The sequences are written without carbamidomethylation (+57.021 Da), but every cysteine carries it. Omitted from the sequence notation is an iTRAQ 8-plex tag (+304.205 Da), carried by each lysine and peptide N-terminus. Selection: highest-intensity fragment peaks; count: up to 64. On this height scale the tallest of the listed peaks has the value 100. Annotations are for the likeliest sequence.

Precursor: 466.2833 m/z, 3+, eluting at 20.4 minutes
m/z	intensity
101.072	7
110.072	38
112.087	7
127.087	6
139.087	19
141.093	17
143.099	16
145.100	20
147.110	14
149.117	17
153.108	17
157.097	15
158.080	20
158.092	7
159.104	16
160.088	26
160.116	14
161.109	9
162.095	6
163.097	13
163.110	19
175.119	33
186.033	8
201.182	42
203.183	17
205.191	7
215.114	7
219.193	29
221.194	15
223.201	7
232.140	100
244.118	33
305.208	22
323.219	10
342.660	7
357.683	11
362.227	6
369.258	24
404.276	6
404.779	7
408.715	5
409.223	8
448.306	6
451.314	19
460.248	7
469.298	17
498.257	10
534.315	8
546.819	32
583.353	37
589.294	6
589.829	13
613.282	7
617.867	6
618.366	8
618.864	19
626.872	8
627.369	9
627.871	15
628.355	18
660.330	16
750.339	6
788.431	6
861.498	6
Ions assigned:
- 175.119: y1
- 232.140: y2
- 460.248: y4
- 589.294: y5
- 660.330: y6
- 369.258: b1++
- 404.779: b2++
- 469.298: b3++
- 583.353: b5++
- 158.092: y1-NH3
- 215.114: y2-NH3
- 112.087: immonium R-NH3
Suggested sequence: KAEIDGR
Posterior probability: 98%
Other possibilities: none close
Modifications: only the fixed ones; Theoretical neutral mass: 1395.8295 Da; Matched intensity: 27%; Cleavages seen: 5 of 6; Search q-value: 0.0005; Observed mass: 1395.828 Da

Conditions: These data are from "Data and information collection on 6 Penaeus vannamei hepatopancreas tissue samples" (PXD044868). The sample was prepared from Penaeus vannamei. Recorded for this sample: material: hepatopancreas; treatment: white spot syndrome virus infection; time: 12 h post infection. Proteolytic enzyme: trypsin. The experiment used Q Exactive HF as its mass spectrometer.